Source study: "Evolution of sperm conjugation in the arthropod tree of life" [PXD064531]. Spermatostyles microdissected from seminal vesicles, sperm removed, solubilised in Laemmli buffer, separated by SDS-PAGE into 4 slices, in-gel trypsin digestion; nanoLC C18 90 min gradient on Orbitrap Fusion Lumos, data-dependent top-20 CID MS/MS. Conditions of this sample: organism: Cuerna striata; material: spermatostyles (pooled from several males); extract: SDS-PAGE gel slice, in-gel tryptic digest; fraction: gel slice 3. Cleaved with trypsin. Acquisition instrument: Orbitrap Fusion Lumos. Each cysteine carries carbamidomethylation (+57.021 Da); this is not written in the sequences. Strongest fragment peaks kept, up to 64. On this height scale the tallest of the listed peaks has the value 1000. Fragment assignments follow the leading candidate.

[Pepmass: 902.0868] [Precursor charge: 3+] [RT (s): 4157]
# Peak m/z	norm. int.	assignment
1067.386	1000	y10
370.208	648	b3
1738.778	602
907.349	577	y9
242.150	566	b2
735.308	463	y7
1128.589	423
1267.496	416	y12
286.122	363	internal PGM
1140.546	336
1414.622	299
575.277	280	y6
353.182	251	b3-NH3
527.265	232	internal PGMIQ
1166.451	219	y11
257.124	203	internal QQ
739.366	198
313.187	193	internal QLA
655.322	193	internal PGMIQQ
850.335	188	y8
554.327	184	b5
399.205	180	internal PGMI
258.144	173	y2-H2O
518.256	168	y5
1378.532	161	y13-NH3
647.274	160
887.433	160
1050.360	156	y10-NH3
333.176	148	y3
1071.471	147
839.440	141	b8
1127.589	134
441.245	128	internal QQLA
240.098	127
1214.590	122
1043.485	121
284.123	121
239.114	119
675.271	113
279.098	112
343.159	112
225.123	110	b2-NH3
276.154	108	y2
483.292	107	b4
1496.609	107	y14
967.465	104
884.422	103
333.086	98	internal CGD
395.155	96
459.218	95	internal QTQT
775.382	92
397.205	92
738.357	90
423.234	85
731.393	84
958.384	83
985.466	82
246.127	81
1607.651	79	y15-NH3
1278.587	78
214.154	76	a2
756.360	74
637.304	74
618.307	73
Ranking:
- IQQLAPGMIQQTQTVCGDCGGQGEK: confident, 99%
PTMs: only the fixed ones
Monoisotopic mass: 2703.2415 Da
Precursor mass error: -1.1 ppm
Bond coverage: 16 of 24
Observed mass: 2703.239 Da